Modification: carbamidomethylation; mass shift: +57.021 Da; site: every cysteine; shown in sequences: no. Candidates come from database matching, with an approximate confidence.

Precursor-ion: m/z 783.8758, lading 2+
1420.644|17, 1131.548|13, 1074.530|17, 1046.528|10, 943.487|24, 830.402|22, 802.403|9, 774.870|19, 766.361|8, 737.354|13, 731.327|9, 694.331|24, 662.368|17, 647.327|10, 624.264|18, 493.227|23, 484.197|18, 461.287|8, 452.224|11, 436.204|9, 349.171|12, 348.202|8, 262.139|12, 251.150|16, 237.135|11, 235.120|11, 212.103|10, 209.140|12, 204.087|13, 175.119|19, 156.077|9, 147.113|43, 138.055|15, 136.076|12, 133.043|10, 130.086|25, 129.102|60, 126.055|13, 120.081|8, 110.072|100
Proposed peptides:
1) GTDRTEAVLMGSSDK: confident
Modified residues: none
Theoretical neutral mass: 1565.7355 Da
Precursor mass error: +1.0 ppm
Matched intensity: 51%
Protein's organism: Trichuris suis
Interpreted peaks: [(129.10, "y1-H2O"), (130.09, "y1-NH3"), (147.11, "y1"), (262.14, "y2"), (349.17, "y3"), (436.20, "y4"), (493.23, "y5"), (624.26, "y6"), (647.33, "y12^2"), (731.33, "b7"), (737.35, "y7"), (774.87, "parent-H2O^2"), (802.40, "a8"), (830.40, "b8"), (943.49, "b9"), (1046.53, "a10"), (1074.53, "b10"), (1131.55, "b11"), (1420.64, "b14")]

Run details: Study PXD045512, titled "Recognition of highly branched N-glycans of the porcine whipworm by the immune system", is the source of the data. Sample from Trichuris suis. The proteins were cleaved with trypsin. Instrument of acquisition: Q Exactive.